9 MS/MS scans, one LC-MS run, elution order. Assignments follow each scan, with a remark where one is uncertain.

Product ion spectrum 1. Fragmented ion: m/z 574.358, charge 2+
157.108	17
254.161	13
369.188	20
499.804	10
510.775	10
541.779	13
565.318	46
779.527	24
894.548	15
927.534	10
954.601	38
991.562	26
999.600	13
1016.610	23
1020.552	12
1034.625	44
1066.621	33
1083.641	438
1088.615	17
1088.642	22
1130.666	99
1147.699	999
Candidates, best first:
- RPDIIRKHL | 0.90
Organism: Homo sapiens
Labelled peaks: y6 (779.527); y7 (894.548); b2 (254.161); b3 (369.188); b8 (1016.610); b8-H2O^2+ (499.804); prec (1147.699)

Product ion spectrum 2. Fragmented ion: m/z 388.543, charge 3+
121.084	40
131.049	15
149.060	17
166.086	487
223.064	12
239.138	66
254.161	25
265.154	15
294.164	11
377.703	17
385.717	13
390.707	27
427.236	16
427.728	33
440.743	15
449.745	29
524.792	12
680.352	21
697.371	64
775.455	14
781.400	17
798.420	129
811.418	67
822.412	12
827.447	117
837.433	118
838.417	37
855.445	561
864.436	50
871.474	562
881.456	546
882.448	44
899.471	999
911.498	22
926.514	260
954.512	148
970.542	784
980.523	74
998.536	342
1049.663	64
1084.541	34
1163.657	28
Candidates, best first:
- RPRTGETTVF | 0.99
Organism: Homo sapiens
Labelled peaks: y1 (166.086); y2 (265.154); b2 (254.161); b6 (697.371); b7 (798.420); b8 (899.471); b9 (998.536); b6-NH3 (680.352); b7-NH3 (781.400); b7-H2O^2+ (390.707); b8-H2O (881.456); b8-NH3 (882.448); b9-H2O (980.523); a8 (871.474); a9 (970.542)

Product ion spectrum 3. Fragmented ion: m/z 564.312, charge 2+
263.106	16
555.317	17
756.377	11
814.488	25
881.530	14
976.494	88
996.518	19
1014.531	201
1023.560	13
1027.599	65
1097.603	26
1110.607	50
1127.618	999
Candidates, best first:
- SPEERLQRL | 0.90
Organism: Homo sapiens
Labelled peaks: y6 (814.488); b8 (996.518); y8-NH3 (1023.560); prec-H2O^2+ (555.317); prec (1127.618)

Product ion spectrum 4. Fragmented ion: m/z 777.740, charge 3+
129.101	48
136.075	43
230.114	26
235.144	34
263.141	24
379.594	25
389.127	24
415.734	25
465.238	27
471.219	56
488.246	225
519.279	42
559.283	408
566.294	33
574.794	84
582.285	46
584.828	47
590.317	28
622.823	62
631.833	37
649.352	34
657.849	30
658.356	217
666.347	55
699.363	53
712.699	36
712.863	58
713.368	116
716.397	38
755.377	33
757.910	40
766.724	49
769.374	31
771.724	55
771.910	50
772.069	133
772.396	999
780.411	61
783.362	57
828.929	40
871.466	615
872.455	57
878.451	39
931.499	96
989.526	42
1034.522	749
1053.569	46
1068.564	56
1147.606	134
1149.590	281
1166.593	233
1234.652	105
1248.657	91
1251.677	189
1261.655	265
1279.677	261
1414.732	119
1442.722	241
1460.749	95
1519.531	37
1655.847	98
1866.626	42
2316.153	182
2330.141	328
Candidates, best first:
- EPKQRQSTQTLYVNVAPRDT | 0.90
Organism: Homo sapiens
Labelled peaks: y4 (488.246); y5 (559.283); y6 (658.356); y7 (772.396); y8 (871.466); y9 (1034.522); y10 (1147.606); y11 (1248.657); b11^2+ (649.352); b12 (1460.749); b13^2+ (780.411); y4-NH3 (471.219); y7-NH3 (755.377); b4-H2O (465.238); b10-H2O (1166.593); b11-H2O (1279.677); b12-H2O (1442.722); b13-NH3^2+ (771.910); b14-H2O (1655.847); b14-NH3^2+ (828.929); b15-NH3^2+ (878.451); prec-H2O^3+ (771.724); prec-NH3^3+ (772.069); internal-TQ (230.114); internal-YV-CO (235.144); internal-YV (263.141); Y immonium (136.075)

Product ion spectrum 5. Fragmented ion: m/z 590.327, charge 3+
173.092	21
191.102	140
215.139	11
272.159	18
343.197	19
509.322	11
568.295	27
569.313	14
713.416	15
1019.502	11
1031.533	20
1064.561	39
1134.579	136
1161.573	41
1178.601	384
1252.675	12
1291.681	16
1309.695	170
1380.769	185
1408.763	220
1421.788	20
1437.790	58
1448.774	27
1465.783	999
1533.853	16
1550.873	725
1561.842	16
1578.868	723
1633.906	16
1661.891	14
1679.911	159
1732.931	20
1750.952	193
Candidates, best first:
- APRAIPTTGRGSSGVGLTA | 0.90
Organism: Homo sapiens
Labelled peaks: y2 (191.102); b5 (509.322); b13 (1252.675); b14 (1309.695); b15 (1408.763); b16 (1465.783); b17 (1578.868); b18 (1679.911); y2-H2O (173.092); y4-H2O (343.197); b14-H2O (1291.681); b17-NH3 (1561.842); a15 (1380.769); a16 (1437.790); a17 (1550.873); internal-LT (215.139); internal-GLT (272.159)

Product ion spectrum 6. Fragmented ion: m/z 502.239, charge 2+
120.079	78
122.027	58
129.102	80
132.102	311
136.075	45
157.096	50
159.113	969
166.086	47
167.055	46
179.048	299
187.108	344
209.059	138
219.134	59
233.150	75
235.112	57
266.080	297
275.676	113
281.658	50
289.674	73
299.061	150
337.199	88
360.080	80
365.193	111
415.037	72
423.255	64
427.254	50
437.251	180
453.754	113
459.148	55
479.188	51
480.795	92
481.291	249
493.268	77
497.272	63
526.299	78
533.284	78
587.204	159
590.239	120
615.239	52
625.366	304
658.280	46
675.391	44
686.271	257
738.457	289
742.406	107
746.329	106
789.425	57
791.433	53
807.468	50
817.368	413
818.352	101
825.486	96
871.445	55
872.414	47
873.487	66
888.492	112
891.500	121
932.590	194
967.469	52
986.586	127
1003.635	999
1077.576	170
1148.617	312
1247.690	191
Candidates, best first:
- SVAGASSEGAPA | 0.40
Labelled peaks: b2 (187.108); b9 (746.329); b10 (817.368); a2 (159.113)

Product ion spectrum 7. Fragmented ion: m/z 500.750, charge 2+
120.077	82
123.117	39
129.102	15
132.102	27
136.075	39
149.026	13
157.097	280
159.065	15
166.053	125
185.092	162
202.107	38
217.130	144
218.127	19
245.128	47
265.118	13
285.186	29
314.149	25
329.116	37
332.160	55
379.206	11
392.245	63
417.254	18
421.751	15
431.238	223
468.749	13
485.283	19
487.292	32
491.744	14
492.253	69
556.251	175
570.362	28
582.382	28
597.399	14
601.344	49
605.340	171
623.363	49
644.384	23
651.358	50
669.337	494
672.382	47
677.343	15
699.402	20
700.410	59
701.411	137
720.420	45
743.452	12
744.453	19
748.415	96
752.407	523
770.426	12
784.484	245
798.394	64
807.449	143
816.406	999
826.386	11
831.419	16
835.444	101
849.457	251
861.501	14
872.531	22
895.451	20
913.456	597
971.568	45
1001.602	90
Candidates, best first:
- SPFLRAYM[Oxidation] | 0.99
Organism: Homo sapiens
Labelled peaks: y1 (166.053); y2 (329.116); y4 (556.251); y5 (669.337); y6 (816.406); y7 (913.456); b2 (185.092); b3 (332.160); b5 (601.344); b6 (672.382); b7 (835.444); y2-CH4SO (265.118); y4-CH4SO (492.253); y5-CH4SO (605.340); y6-CH4SO (752.407); y7-CH4SO (849.457); b3-H2O (314.149); a2 (157.097); a6 (644.384); a7 (807.449); prec-CH4SO^2+ (468.749); prec-H2O^2+ (491.744); internal-PF (245.128); internal-PFLRAY (748.415); Y immonium (136.075)

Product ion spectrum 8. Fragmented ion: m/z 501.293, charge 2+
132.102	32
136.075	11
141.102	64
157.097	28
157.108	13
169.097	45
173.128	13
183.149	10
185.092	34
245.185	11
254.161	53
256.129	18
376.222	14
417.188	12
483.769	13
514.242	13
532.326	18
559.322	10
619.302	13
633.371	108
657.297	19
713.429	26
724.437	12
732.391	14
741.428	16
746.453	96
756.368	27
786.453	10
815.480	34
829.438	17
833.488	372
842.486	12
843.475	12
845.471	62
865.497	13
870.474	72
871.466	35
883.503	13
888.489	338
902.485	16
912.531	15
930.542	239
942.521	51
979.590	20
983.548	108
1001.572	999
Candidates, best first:
- APSLTRPFL | 0.99
Organism: Homo sapiens
Labelled peaks: y1 (132.102); y3 (376.222); y4 (532.326); y5 (633.371); y6 (746.453); y7 (833.488); y8 (930.542); b2 (169.097); b3 (256.129); b8 (870.474); y7-H2O (815.480); y8-H2O (912.531); a2 (141.102); a8 (842.486); prec (1001.572)

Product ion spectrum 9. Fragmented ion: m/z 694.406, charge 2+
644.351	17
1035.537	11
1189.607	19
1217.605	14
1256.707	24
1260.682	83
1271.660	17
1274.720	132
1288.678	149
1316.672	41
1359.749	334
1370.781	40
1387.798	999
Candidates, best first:
- YPRQLESLIRL | 0.60
- LVQAIMLAMTLAL | 0.10
Different peptides fit this precursor.
Labelled peaks (top candidate): b10 (1256.707); prec (1387.798)

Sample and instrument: Taxon: Homo sapiens. Conditions of this sample: strain: C1R.B*07:02; material: B-lymphoblastoid cells; genotype: transfected with HLA-B*07:02; treatment: uninfected; extract: HLA class I peptides immunopurified with W6/32 antibody; fraction: pool 3. The peptides under study were measured in the absence of a protease digestion step. Spectra from Q Exactive.